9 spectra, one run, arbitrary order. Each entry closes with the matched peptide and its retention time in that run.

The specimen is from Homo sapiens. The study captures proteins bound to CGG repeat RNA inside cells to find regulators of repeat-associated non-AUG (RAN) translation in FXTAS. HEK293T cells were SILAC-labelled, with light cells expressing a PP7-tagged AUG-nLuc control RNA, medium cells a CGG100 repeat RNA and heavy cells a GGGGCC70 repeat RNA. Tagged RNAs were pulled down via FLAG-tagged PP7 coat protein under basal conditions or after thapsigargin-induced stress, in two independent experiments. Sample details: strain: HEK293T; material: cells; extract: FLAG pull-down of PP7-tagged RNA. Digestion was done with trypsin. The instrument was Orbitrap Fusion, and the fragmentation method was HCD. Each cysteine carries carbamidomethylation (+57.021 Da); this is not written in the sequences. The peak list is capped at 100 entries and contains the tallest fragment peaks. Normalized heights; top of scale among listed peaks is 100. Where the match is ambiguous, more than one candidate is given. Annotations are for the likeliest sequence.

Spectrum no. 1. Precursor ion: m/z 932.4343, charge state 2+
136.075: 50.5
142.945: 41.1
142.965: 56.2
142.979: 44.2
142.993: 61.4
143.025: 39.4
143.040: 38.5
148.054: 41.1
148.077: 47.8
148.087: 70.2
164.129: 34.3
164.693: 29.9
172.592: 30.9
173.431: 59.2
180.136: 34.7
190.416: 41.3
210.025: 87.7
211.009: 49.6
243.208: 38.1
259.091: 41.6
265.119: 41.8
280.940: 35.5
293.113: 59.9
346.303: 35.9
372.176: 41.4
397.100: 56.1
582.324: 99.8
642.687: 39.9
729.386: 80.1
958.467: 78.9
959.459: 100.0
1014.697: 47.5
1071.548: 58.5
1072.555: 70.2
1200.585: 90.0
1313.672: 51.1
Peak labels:
m/z 582.324: y5+
m/z 729.386: y6+
m/z 958.467: y8+
m/z 1071.548: y9+
m/z 1200.585: y10+
m/z 1313.672: y11+
m/z 293.113: b2+
m/z 265.119: a2+
m/z 372.176: int(EEL)
m/z 136.075: Imm-Y
m/z 1072.555: y9+ iso1
Best candidate: YEEELEINDFPQTAR(+10)
Match probability: 99%
RT (min): 128.1

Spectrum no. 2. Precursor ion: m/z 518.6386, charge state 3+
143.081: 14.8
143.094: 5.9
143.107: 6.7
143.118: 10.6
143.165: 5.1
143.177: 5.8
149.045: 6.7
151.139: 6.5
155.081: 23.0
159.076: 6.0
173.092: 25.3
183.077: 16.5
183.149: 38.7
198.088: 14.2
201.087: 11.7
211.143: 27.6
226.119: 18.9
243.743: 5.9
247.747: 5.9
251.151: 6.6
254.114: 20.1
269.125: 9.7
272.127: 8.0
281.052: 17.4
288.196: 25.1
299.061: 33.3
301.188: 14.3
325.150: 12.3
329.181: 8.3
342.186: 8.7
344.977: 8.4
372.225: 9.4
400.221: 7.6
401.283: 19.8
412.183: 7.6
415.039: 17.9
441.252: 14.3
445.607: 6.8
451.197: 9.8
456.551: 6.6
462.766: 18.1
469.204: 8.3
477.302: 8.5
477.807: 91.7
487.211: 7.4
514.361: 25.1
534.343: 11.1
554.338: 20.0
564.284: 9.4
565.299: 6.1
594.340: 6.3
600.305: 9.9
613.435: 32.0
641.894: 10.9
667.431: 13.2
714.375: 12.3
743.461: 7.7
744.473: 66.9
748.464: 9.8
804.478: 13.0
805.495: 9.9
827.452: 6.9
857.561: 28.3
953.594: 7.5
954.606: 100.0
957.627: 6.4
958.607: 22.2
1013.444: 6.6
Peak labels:
m/z 151.139: y1+
m/z 288.196: y2+
m/z 401.283: y3+
m/z 514.361: y4+
m/z 613.435: y5+
m/z 744.473: y6+
m/z 857.561: y7+
m/z 954.606: y8+
m/z 477.807: y8++
m/z 534.343: y9++
m/z 641.894: y12++
m/z 201.087: b2+
m/z 272.127: b3+
m/z 487.211: b6+
m/z 600.305: b7+
m/z 554.338: y10-NH3++
m/z 183.077: b2-H2O+
m/z 254.114: b3-H2O+
m/z 325.150: b4-H2O+
m/z 412.183: b5-H2O+
m/z 469.204: b6-H2O+
m/z 173.092: a2+
m/z 143.081: int(AA)
m/z 159.076: int(AS)
m/z 183.149: int(LP-CO)
m/z 211.143: int(LP)
m/z 251.151: int(IH)
m/z 329.181: int(ASGL)
m/z 342.186: int(PLM)
m/z 441.252: int(PLMV)
Best candidate: EAAASGLPLMVIIHK(+4)
Match probability: 99%
RT (min): 137.3

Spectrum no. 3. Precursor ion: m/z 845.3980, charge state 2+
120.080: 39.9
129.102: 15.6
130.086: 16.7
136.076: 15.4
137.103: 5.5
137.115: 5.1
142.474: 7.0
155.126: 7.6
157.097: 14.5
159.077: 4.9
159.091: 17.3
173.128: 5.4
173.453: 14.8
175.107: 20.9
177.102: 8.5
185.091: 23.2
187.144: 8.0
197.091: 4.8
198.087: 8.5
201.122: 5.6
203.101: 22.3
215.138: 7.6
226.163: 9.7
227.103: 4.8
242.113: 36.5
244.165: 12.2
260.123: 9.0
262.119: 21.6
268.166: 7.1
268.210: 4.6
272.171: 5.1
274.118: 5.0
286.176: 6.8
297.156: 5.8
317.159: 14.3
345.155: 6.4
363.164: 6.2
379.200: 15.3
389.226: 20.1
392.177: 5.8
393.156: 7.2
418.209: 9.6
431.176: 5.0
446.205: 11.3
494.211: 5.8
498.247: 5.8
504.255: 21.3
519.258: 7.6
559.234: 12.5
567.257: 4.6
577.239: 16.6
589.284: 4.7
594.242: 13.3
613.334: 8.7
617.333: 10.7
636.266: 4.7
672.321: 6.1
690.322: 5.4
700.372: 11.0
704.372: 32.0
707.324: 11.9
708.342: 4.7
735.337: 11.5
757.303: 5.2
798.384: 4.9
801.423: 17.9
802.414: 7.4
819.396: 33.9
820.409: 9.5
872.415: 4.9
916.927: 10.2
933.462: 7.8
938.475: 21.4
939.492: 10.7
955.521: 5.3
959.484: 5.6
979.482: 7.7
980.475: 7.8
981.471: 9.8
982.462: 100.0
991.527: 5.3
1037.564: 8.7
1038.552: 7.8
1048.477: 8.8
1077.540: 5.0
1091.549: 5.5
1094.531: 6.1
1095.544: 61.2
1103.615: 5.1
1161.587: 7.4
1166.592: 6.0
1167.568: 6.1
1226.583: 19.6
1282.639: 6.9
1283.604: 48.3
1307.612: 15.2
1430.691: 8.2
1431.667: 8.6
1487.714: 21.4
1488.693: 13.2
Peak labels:
m/z 155.126: y1+
m/z 226.163: y2+
m/z 389.226: y3+
m/z 504.255: y4+
m/z 617.333: y5+
m/z 704.372: y6+
m/z 819.396: y7+
m/z 982.462: y8+
m/z 1095.544: y9+
m/z 1226.583: y10+
m/z 1283.604: y11+
m/z 1430.691: y12+
m/z 1487.714: y13+
m/z 203.101: b2+
m/z 260.123: b3+
m/z 708.342: b7+
m/z 137.115: y1-H2O+
m/z 1077.540: y9-H2O+
m/z 707.324: y12-NH3++
m/z 735.337: y13-H2O++
m/z 185.091: b2-H2O+
m/z 242.113: b3-H2O+
m/z 446.205: b5-H2O+
m/z 577.239: b6-H2O+
m/z 690.322: b7-H2O+
m/z 175.107: a2+
m/z 159.077: int(TG)
m/z 173.128: int(SL-CO)
m/z 201.122: int(SL)
m/z 262.119: int(GFG)
m/z 363.164: int(TGFG)
m/z 393.156: int(GFGM)
m/z 431.176: int(DSLD)
m/z 120.080: Imm-F
m/z 136.076: Imm-Y
Best candidate: TTGFGMIYDSLDYAK(+8)
Match probability: 99%
RT (min): 148.1

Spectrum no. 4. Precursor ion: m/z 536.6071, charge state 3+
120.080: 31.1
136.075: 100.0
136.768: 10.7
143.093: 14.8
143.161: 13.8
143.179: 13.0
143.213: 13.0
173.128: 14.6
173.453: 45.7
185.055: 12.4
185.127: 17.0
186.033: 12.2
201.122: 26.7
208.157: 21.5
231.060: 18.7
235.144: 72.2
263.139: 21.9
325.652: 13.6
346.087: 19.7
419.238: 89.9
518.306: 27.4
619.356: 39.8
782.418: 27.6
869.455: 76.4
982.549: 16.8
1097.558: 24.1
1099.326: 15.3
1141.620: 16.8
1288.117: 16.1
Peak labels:
m/z 185.127: y1+
m/z 419.238: y3+
m/z 619.356: y5+
m/z 782.418: y6+
m/z 869.455: y7+
m/z 1097.558: y9+
m/z 263.139: b2+
m/z 235.144: a2+
m/z 173.128: int(IS-CO)
m/z 201.122: int(IS)
m/z 120.080: Imm-F
m/z 136.075: Imm-Y
Best candidate: YVFTDISYSIPHR(+10)
Match probability: 99%
RT (min): 125.4

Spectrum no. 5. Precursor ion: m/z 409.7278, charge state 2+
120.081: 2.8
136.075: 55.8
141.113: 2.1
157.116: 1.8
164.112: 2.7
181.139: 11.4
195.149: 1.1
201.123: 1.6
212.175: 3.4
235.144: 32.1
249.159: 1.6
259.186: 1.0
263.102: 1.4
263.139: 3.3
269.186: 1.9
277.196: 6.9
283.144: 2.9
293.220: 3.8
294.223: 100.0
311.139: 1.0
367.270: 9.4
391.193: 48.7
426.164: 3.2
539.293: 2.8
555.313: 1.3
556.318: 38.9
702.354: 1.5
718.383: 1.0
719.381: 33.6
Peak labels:
m/z 556.318: y5+
m/z 719.381: y6+
m/z 263.139: b2+
m/z 391.193: b3+
m/z 539.293: y5-NH3+
m/z 702.354: y6-NH3+
m/z 235.144: a2+
m/z 136.075: Imm-Y
Best candidate: VYQVSSK(+8)
Match probability: 85%
RT (min): 112.2

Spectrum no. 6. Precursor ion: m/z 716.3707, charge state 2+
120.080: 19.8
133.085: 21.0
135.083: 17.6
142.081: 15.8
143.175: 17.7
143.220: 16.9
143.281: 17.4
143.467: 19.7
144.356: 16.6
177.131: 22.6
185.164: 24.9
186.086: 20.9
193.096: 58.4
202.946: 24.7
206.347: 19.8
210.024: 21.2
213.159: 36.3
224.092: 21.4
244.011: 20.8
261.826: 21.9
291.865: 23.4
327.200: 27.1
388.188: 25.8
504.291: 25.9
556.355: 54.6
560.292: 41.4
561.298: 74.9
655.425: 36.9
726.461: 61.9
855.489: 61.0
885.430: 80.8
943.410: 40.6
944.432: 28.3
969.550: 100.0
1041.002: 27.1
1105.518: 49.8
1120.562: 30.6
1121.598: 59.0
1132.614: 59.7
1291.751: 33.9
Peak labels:
m/z 556.355: y4+
m/z 655.425: y5+
m/z 726.461: y6+
m/z 855.489: y7+
m/z 969.550: y8+
m/z 1132.614: y9+
m/z 186.086: b2+
Best candidate: ANNYNEAVYLVR(+6)
Match probability: 99%
RT (min): 109.5

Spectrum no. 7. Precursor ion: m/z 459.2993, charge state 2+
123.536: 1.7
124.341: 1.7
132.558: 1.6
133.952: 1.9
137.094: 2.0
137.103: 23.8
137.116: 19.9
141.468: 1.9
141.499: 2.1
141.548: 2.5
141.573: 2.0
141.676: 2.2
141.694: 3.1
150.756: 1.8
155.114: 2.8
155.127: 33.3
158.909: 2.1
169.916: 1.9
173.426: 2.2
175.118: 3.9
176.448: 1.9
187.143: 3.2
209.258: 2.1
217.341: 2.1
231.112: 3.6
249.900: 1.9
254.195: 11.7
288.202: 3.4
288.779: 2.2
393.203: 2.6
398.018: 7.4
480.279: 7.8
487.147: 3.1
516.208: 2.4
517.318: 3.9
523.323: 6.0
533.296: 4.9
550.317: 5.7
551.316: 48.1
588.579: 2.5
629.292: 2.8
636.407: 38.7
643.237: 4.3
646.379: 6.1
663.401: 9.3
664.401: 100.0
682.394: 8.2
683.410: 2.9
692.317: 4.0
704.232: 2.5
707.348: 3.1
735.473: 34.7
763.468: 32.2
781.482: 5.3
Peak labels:
m/z 155.127: y1+
m/z 254.195: y2+
m/z 480.279: b4+
m/z 551.316: b5+
m/z 664.401: b6+
m/z 763.468: b7+
m/z 137.116: y1-H2O+
m/z 523.323: a5+
m/z 636.407: a6+
m/z 735.473: a7+
Best candidate: R(+10)LEAALVK(+8)
Match probability: 85%
RT (min): 73.0

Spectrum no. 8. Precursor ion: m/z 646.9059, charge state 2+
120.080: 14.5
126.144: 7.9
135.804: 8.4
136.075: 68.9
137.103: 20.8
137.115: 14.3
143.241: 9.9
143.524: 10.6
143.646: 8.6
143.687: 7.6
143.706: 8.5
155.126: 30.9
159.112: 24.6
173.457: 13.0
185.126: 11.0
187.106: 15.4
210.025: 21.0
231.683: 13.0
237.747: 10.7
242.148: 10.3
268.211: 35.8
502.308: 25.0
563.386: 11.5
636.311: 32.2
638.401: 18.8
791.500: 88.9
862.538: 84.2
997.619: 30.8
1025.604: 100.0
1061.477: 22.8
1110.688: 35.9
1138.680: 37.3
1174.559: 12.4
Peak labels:
m/z 155.126: y1+
m/z 268.211: y2+
m/z 502.308: y4+
m/z 563.386: b5+
m/z 791.500: b7+
m/z 862.538: b8+
m/z 1025.604: b9+
m/z 1138.680: b10+
m/z 137.115: y1-H2O+
m/z 1110.688: a10+
m/z 638.401: parent-NH3++
m/z 136.075: Imm-Y
Best candidate: R(+10)ILGLLDAYLK(+8)
Match probability: 99%
RT (min): 141.8

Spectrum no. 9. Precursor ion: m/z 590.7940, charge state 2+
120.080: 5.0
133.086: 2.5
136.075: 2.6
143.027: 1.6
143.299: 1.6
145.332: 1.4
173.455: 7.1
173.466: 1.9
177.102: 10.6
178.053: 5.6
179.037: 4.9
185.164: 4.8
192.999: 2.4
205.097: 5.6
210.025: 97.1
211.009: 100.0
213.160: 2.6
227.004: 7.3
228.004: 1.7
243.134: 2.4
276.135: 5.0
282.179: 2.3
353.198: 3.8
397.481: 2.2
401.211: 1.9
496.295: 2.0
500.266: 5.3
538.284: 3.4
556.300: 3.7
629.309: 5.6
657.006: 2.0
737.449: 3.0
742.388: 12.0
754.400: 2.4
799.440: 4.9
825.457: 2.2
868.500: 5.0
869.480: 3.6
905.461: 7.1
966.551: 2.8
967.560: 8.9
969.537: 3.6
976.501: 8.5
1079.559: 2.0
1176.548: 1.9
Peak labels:
m/z 353.198: y3+
m/z 500.266: y4+
m/z 629.309: y5+
m/z 742.388: y6+
m/z 905.461: y7+
m/z 976.501: y8+
m/z 205.097: b2+
m/z 276.135: b3+
m/z 177.102: a2+
m/z 120.080: Imm-F
m/z 136.075: Imm-Y
Best candidate: GFAYIEFSDK(+4)
Match probability: 99%
RT (min): 129.0